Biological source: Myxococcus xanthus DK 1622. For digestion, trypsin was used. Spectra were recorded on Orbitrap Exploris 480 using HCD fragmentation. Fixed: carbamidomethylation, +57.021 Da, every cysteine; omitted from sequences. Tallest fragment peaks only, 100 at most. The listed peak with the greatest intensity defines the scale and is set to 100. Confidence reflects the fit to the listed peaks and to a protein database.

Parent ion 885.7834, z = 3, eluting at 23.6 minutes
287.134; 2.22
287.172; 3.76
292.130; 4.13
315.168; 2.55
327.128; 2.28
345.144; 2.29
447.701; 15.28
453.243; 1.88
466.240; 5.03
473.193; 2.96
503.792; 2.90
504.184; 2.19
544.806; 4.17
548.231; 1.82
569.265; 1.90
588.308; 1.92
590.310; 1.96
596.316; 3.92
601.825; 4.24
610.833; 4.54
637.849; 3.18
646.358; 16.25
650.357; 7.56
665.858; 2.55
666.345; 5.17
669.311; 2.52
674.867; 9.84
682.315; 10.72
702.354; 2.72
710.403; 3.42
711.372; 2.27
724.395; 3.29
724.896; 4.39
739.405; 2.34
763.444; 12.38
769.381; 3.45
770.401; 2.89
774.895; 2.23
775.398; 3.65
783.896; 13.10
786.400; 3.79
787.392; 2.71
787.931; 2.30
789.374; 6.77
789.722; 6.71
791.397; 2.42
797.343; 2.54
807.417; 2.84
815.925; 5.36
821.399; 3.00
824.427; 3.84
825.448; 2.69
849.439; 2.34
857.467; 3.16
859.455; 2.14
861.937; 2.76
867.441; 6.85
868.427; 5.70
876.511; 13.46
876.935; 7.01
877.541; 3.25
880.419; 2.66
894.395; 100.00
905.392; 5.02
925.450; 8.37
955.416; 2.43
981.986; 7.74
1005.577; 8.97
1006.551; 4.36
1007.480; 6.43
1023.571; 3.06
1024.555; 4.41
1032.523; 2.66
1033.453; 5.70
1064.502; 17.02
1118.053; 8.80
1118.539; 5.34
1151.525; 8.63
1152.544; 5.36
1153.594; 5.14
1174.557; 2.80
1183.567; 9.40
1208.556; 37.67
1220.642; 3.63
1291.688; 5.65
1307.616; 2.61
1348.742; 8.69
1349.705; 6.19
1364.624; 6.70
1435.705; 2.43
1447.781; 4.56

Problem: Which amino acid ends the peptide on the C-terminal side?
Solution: Arginine (R).

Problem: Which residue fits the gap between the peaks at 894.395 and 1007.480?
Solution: A residue mass of 113.084, that of leucine or isoleucine (L/I), matches the observed gap of 113.085.

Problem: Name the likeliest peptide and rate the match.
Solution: IAAGHTVLIETNAGVGSGIPDSEYQR - 0.99

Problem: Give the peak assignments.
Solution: 287.134 int. TNA; 292.130 int. YQ; 315.168 int. GSGI; 447.701 y7^2+; 466.240 y3; 544.806 b11-18^2+; 601.825 b12-18^2+; 610.833 b12^2+; 637.849 b13-17^2+; 646.358 b13^2+; 650.357 b7; 665.858 b14-18^2+; 666.345 b14-17^2+; 674.867 b14^2+; 682.315 y5; 724.395 b15^2+; 724.896 b15^2+ isotope; 763.444 b8; 797.343 y6; 815.925 b18-18^2+; 894.395 y7; 1005.577 b10; 1007.480 y8; 1064.502 y9; 1151.525 y10; 1208.556 y11; 1220.642 b12; 1291.688 b13; 1307.616 y12; 1348.742 b14; 1364.624 y13; 1435.705 y14; 1447.781 b15

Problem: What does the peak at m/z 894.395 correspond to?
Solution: m/z 894.395 = y7; the last 7 residues (PDSEYQR), charge 1+.

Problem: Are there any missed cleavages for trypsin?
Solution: Count: 0.

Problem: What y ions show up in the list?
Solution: y3, y5, y6, y7, y8, y9, y10, y11, y12, y13 and y14.